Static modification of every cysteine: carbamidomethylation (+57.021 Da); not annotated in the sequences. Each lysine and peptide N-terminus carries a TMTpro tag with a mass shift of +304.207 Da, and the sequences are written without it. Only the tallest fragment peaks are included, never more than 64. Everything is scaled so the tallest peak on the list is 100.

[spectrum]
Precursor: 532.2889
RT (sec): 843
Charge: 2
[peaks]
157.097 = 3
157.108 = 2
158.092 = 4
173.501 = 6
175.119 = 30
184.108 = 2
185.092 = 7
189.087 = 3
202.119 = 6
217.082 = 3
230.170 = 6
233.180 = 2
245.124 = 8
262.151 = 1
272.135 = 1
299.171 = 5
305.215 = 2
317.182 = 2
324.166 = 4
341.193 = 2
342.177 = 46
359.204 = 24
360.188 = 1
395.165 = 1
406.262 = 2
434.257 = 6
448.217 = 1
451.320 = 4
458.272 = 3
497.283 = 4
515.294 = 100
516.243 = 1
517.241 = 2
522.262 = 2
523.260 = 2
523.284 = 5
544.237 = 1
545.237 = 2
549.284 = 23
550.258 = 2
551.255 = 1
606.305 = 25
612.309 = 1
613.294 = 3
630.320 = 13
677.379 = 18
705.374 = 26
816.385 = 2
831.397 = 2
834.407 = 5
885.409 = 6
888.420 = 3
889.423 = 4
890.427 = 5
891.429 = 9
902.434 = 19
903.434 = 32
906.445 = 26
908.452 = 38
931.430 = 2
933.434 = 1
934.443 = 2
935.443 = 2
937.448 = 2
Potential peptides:
  EDGVPSR 0.99
Modifications: only the fixed ones | Explained intensity: 62% | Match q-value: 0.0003
Peaks accounted for: 157.097 = GV internal, 157.108 = y1-H2O, 158.092 = y1-NH3, 175.119 = y1, 185.092 = PS internal, 245.124 = y2-NH3, 262.151 = y2, 305.215 = cleaved tag, 341.193 = y3-H2O, 342.177 = y3-NH3, 359.204 = y3, 406.262 = a1, 434.257 = b1, 458.272 = y4, 497.283 = y5-H2O, 515.294 = y5, 523.284 = precursor-H2O^2, 549.284 = b2, 606.305 = b3, 612.309 = y6-H2O, 613.294 = y6-NH3, 630.320 = y6, 677.379 = a4, 705.374 = b4

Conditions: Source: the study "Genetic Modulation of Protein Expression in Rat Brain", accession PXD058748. Sample species: Rattus norvegicus. Experimental condition: material: whole brain. Proteolytic enzyme: trypsin. Instrument: Orbitrap Fusion, HCD.